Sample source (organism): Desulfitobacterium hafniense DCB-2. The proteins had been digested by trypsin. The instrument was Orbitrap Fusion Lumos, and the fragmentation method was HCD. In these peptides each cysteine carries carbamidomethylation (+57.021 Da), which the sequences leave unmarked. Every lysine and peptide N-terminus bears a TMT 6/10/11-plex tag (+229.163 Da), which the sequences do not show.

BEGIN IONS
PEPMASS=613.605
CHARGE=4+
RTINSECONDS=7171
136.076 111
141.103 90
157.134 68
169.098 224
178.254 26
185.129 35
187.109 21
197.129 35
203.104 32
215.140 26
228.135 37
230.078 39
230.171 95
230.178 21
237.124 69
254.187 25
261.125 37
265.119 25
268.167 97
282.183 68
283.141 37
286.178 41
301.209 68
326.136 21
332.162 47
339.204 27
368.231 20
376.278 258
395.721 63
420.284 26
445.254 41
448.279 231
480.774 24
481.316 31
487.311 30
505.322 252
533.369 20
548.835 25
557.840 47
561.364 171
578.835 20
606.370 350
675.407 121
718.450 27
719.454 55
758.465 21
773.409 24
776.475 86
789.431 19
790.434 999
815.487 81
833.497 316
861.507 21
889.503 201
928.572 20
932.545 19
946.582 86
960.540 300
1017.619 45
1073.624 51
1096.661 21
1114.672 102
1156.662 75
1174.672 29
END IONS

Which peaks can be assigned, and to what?
y_1 +K	376.278
y_2 +E	505.322
y_3 +T	606.370
y_4 +L	719.454
y_5 +G	776.475
y_6 +G	833.497
y_7 +I	946.582
y_8 +A	1017.619
y_9 +P	1114.672
y_9^2+	557.840
b_1 +A	301.209
b_2 +F	448.279
b_3 +L	561.364
b_4 +N	675.407
b_5 +D	790.434
b_6 +V	889.503
b_7 +A	960.540
b_8 +I	1073.624
b_9 +T	1174.672
y_2-H2O	487.311
y_5-H2O	758.465
y_6-H2O	815.487
y_7-H2O	928.572
y_9-H2O	1096.661
y_9-H2O^2+	548.835
b_5-NH3	773.409
b_9-H2O	1156.662
a_2	420.284
a_3	533.369
a_6	861.507
a_7	932.545
int PA-CO	141.103
int AI-CO	157.134
int PA	169.098
int AI	185.129
int IT-H2O	197.129
int IT	215.140
int LN	228.135
int ND	230.078
int TY-CO	237.124
int YP	261.125
int TY	265.119
int AIT-H2O	268.167
int PAI	282.183
int AIT	286.178
int YPA	332.162
int PAIG	339.204
imm Y	136.076
cleaved tag	230.171

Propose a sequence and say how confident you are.
#1 AFLNDVAITYPAIGGLTEK	99%

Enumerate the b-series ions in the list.
b1, b2, b3, b4, b5, b6, b7, b8 and b9.

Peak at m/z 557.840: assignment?
What appears at m/z 557.840 is y_9^2+, namely the last 9 residues (PAIGGLTEK), charge 2+.